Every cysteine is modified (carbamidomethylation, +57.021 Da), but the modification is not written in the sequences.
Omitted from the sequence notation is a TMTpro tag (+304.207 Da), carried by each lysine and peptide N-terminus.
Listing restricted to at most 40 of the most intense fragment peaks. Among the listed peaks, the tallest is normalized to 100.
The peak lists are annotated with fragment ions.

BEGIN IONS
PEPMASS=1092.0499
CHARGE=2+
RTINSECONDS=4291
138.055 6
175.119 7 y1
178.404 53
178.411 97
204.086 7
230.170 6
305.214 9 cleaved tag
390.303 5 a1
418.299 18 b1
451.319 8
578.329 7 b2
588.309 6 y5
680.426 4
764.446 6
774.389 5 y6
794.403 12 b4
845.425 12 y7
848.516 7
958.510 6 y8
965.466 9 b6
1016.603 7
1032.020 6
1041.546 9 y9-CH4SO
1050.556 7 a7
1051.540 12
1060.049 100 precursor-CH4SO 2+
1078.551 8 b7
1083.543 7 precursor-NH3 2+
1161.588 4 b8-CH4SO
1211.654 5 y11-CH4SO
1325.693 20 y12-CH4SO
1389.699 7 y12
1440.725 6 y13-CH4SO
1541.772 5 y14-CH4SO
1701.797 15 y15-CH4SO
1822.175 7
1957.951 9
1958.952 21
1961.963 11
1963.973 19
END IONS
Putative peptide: LCTDNGIM[+15.9949]IAWNGIER 0.99
Modifications: oxidation on M8 | Explained intensity: 50% | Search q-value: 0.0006 | Protein's organism: Homo sapiens | Stretches of unproven order: T3-D4, N5-G6, N12-E15

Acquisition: Organism: Homo sapiens. The sample: strain: HCT116; material: cell lysate; extract: soluble fraction after 48-58 °C heat gradient; multiplexed treatments: water control, O-acetyl-ADP-ribose, ADP-ribose, nicotinamide, NAD, AMP (1 mM each). Digestion protease: trypsin. Fragment spectra were generated by HCD and measured on Orbitrap Fusion Lumos.